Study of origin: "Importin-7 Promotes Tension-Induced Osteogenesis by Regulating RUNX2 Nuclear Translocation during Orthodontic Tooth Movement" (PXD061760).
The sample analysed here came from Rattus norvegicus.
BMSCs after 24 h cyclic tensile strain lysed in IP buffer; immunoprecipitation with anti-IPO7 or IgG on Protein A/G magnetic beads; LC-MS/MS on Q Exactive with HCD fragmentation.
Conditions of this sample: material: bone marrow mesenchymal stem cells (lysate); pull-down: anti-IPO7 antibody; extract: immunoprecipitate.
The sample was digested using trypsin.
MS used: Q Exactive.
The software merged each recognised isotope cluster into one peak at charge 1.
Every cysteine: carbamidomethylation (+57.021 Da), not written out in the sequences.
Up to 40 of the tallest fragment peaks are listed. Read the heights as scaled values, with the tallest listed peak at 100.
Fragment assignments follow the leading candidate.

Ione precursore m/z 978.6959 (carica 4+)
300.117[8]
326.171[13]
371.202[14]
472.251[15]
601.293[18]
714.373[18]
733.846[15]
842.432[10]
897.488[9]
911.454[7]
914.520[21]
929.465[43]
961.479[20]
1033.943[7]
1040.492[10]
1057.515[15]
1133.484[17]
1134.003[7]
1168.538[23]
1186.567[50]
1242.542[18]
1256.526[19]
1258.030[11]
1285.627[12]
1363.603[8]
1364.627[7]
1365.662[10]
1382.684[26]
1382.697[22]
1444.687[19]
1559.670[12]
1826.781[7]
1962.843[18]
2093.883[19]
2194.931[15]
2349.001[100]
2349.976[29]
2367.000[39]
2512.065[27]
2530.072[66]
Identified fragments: 300.117 b3-18; 326.171 internal PVE; 371.202 y3; 472.251 y4; 601.293 y5; 714.373 y6; 842.432 y7; 911.454 y8-18; 929.465 y8; 1040.492 y9-17; 1057.515 y9; 1133.484 b21^2; 1168.538 y10-18; 1186.567 y10; 1256.526 b12-18; 1285.627 y11; 1363.603 b25^2; 1365.662 y12-17; 1382.697 y12; 1559.670 b15; 1962.843 b18; 2093.883 b19; 2194.931 b20; 2349.001 b22-18; 2349.976 b22-17; 2367.000 b22; 2512.065 b23-18; 2530.072 b23
Candidate peptides:
1. STEETGDARPETAVDHEHMTATYPVEQSQLETHSK (probable, 90%)
PTMs: none
Elemental formula: C162H251N47O64S
Precursor error: -0.2 ppm
Intensity explained: 80%
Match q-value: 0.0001
Neutral mass: 3910.754 Da
Residues whose order the peaks leave open: S1-D15, H16-H18, H33-K35